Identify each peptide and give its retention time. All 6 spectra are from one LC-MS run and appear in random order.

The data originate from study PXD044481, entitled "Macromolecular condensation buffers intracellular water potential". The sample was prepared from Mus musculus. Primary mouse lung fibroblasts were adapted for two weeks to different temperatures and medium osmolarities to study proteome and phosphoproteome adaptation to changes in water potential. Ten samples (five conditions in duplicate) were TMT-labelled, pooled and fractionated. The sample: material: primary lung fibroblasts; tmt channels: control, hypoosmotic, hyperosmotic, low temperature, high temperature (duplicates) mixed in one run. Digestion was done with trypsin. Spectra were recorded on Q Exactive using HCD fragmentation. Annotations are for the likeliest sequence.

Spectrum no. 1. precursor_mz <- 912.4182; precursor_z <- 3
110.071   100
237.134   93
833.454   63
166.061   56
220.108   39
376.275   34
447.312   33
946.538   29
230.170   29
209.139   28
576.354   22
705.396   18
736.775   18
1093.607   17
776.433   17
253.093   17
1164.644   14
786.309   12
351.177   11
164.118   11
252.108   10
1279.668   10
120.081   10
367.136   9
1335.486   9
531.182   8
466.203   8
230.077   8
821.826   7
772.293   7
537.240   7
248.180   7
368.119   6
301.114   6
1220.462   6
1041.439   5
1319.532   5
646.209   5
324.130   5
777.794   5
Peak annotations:
m/z 376.275: y1 +K(+229.16)
m/z 447.312: y2 +A
m/z 576.354: y3 +E
m/z 705.396: y4 +E
m/z 776.433: y5 +A
m/z 833.454: y6 +G
m/z 946.538: y7 +L
m/z 1093.607: y8 +F
m/z 1164.644: y9 +A
m/z 1279.668: y10 +D
m/z 237.134: b2 +VH
m/z 351.177: b3 +N
m/z 466.203: b4 +D
m/z 537.240: b5 +A
m/z 1041.439: b9
m/z 1319.532: b11 +YD
m/z 786.309: b13^2+ +HD
m/z 821.826: b14^2+ +A
m/z 777.794: b13-NH3^2+
m/z 209.139: a2
m/z 230.077: internal ND
m/z 252.108: internal HN
m/z 253.093: internal DH
m/z 301.114: internal NDA
m/z 324.130: internal HDA
m/z 367.136: internal HND
m/z 368.119: internal DHD
m/z 531.182: internal DYDH
m/z 110.071: immonium H
m/z 120.081: immonium F
m/z 230.170: intact tag
Suggested sequence: VHNDAQNFDYDHDAFLGAEEAK(+229.16), almost certain, 99%
Elution time: 88.3 minutes

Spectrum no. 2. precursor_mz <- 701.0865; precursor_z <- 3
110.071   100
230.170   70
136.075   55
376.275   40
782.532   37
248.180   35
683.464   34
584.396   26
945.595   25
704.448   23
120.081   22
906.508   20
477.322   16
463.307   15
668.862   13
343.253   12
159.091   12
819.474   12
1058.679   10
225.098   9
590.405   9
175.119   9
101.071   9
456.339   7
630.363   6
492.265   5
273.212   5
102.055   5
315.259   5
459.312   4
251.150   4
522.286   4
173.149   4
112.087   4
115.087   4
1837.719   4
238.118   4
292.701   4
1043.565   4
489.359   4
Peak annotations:
m/z 376.275: y1 +K(+229.16)
m/z 477.322: y2 +T
m/z 590.405: y3 +I
m/z 704.448: y4 +N
m/z 819.474: y5 +N(+0.98)
m/z 906.508: y6 +S
m/z 1043.565: y7 +H
m/z 522.286: y7^2+
m/z 343.253: b1 +(+229.16)-L
m/z 456.339: b2 +L
m/z 584.396: b3 +Q
m/z 683.464: b4 +V
m/z 782.532: b5 +V
m/z 945.595: b6 +Y
m/z 1058.679: b7 +L
m/z 459.312: y2-H2O
m/z 315.259: a1
m/z 225.098: internal HS
m/z 251.150: internal LH
m/z 101.071: immonium Q
m/z 110.071: immonium H
m/z 136.075: immonium Y
m/z 230.170: intact tag
Suggested sequence: (+229.16)-LLQVVYLHSN(+0.98)NITK(+229.16), almost certain, 98%
Elution time: 135.0 minutes

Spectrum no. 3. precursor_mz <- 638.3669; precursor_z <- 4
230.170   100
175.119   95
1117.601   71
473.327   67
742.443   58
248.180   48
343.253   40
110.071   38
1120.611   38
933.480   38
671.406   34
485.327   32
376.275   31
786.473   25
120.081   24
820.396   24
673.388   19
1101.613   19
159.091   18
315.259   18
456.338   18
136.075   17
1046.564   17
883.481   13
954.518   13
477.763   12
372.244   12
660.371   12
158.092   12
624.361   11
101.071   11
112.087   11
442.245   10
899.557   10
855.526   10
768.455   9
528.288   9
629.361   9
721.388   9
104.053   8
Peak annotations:
m/z 376.275: y1 +K(+229.16)
m/z 473.327: y2 +P
m/z 768.455: y5 +GTH
m/z 883.481: y6 +N(+0.98)
m/z 442.245: y6^2+
m/z 954.518: y7 +A
m/z 477.763: y7^2+
m/z 372.244: b2 +(+229.16)-AA
m/z 485.327: b3 +L
m/z 671.406: b4 +W
m/z 742.443: b5 +A
m/z 855.526: b6 +L
m/z 101.071: immonium Q
m/z 110.071: immonium H
m/z 159.091: immonium W
m/z 230.170: intact tag
Suggested sequence: (+229.16)-AALWALQGGTSVVIAN(+0.98)GTHPK(+229.16), almost certain, 98%
Elution time: 136.1 minutes

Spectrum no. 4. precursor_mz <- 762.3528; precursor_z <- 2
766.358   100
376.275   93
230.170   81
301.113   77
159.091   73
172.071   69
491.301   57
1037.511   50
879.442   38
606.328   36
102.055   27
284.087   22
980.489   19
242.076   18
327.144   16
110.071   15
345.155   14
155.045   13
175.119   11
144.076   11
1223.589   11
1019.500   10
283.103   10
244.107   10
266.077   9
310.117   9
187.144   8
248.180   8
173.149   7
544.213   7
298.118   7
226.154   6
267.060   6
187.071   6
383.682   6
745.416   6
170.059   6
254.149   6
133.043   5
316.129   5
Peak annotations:
m/z 376.275: y1 +K(+229.16)
m/z 491.301: y2 +D
m/z 606.328: y3 +D
m/z 766.358: y4 +C(+57.02)
m/z 879.442: y5 +I
m/z 980.489: y6 +T
m/z 1037.511: y7 +G
m/z 1223.589: y8 +W
m/z 172.071: b2 +NG
m/z 301.113: b3 +E
m/z 544.213: b5 +WG
m/z 1019.500: y7-H2O
m/z 155.045: b2-NH3
m/z 283.103: b3-H2O
m/z 284.087: b3-NH3
m/z 144.076: a2
m/z 187.071: internal GE
m/z 244.107: internal WG
m/z 298.118: internal EW-H2O
m/z 316.129: internal EW
m/z 327.144: internal WGT-H2O
m/z 345.155: internal WGT
m/z 102.055: immonium E
m/z 133.043: immonium C(cam)
m/z 159.091: immonium W
m/z 230.170: intact tag
Suggested sequence: NGEWGTIC(+57.02)DDK(+229.16), almost certain, 99%
Elution time: 74.0 minutes

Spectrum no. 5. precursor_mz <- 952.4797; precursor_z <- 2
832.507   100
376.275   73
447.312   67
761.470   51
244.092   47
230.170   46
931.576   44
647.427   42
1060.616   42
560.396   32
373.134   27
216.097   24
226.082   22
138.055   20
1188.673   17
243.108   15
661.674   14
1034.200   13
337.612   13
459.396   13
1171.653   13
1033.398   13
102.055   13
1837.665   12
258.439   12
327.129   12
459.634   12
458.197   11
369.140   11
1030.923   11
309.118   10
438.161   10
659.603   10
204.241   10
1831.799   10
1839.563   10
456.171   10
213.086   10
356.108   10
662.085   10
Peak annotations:
m/z 376.275: y1 +K(+229.16)
m/z 447.312: y2 +A
m/z 560.396: y3 +L
m/z 647.427: y4 +S
m/z 761.470: y5 +N
m/z 832.507: y6 +A
m/z 931.576: y7 +V
m/z 1060.616: y8 +E
m/z 1188.673: y9 +Q
m/z 244.092: b2 +NE
m/z 373.134: b3 +E
m/z 1171.653: y9-NH3
m/z 226.082: b2-H2O
m/z 356.108: b3-NH3
m/z 456.171: b4-H2O
m/z 216.097: a2
m/z 243.108: internal NQ
m/z 102.055: immonium E
m/z 230.170: intact tag
Suggested sequence: NEETNQQEVANSLAK(+229.16), almost certain, 99%
Elution time: 63.5 minutes

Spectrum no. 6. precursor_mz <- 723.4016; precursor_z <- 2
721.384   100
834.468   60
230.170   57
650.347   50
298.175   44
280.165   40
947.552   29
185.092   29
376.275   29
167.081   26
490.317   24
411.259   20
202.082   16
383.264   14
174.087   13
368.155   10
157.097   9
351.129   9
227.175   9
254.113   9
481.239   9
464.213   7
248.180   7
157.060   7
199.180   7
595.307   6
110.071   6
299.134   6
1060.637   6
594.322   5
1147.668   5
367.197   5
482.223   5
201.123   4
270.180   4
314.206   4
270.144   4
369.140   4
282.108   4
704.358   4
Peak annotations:
m/z 376.275: y1 +K(+229.16)
m/z 490.317: y2 +N
m/z 650.347: y3 +C(+57.02)
m/z 721.384: y4 +A
m/z 834.468: y5 +I
m/z 947.552: y6 +L
m/z 1060.637: y7 +L
m/z 1147.668: y8 +S
m/z 202.082: b2 +NS
m/z 299.134: b3 +P
m/z 704.358: y4-NH3
m/z 282.108: b3-NH3
m/z 368.155: b4-H2O
m/z 369.140: b4-NH3
m/z 481.239: b5-H2O
m/z 482.223: b5-NH3
m/z 594.322: b6-H2O
m/z 595.307: b6-NH3
m/z 174.087: a2
m/z 157.097: internal SP-CO
m/z 167.081: internal SP-H2O
m/z 185.092: internal SP
m/z 199.180: internal LL-CO
m/z 201.123: internal SL
m/z 227.175: internal LL
m/z 280.165: internal PSL-H2O
m/z 298.175: internal PSL
m/z 314.206: internal SLL
m/z 411.259: internal PSLL
m/z 230.170: intact tag
Suggested sequence: NSPSLLIAC(+57.02)NK(+229.16), almost certain, 99%
Elution time: 83.8 minutes